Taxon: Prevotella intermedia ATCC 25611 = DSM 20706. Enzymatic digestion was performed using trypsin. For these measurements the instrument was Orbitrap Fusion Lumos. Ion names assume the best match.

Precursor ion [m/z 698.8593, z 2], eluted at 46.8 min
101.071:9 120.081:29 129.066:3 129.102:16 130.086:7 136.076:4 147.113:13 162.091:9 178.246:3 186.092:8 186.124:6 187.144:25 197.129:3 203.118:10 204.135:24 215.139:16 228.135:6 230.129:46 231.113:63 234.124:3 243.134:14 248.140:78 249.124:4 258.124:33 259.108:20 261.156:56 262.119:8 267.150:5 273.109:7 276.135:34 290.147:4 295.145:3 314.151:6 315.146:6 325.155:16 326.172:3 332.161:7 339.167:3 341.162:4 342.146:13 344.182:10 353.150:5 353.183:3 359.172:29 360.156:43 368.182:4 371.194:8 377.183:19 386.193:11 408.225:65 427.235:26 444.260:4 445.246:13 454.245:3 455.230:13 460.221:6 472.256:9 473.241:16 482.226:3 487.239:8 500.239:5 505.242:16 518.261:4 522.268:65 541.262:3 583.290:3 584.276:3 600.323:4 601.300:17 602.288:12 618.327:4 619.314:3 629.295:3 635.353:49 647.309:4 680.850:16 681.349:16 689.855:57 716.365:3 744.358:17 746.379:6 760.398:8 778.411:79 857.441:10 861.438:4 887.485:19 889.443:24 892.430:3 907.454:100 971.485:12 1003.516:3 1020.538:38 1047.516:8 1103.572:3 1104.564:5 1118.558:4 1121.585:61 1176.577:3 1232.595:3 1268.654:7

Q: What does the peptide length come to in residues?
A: A total of 12 residues.

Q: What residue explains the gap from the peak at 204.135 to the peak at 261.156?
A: It works out to 57.021, which fits glycine (G) (residue mass 57.021).

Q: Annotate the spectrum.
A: 147.113 = y1 +K, 204.135 = y2 +G, 261.156 = y3 +G, 408.225 = y4 +F, 522.268 = y5 +N, 635.353 = y6 +L, 778.411 = y7 +E[+14.0157], 907.454 = y8 +E, 1020.538 = y9 +L, 1121.585 = y10 +T, 1268.654 = y11 +F, 276.135 = b2 +QF, 377.183 = b3 +T, 619.314 = b5 +LE, 129.102 = y1-H2O, 130.086 = y1-NH3, 186.124 = y2-H2O, 505.242 = y5-NH3, 618.327 = y6-NH3, 760.398 = y7-H2O, 889.443 = y8-H2O, 1003.516 = y9-NH3, 1103.572 = y10-H2O, 1104.564 = y10-NH3, 258.124 = b2-H2O, 259.108 = b2-NH3, 359.172 = b3-H2O, 360.156 = b3-NH3, 472.256 = b4-H2O, 473.241 = b4-NH3, 601.300 = b5-H2O, 602.288 = b5-NH3, 744.358 = b6-H2O, 857.441 = b7-H2O, 971.485 = b8-H2O, 1118.558 = b9-H2O, 1232.595 = b11-H2O, 101.071 = a1, 248.140 = a2, 689.855 = prec-H2O++, 187.144 = internal TL-CO, 197.129 = internal TL-H2O, 215.139 = internal TL, 228.135 = internal LN, 231.113 = internal FT-H2O, 234.124 = internal NF-CO, 243.134 = internal LE, 249.124 = internal FT, 262.119 = internal NF, 273.109 = internal EE[+14.0157], 326.172 = internal TLE-H2O, 344.182 = internal TLE, 353.183 = internal E[+14.0157]LN-H2O, 368.182 = internal LEE[+14.0157]-H2O, 371.194 = internal E[+14.0157]LN, 386.193 = internal LEE[+14.0157], 487.239 = internal TLEE[+14.0157], 500.239 = internal EE[+14.0157]LN, 518.261 = internal E[+14.0157]LNF, 120.081 = imm. F

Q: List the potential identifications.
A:
- QFTLEE[+14.0157]LNFGGK: 0.90

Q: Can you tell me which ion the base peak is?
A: m/z 907.454 = y8; the last 8 residues (EELNFGGK), charge 1+.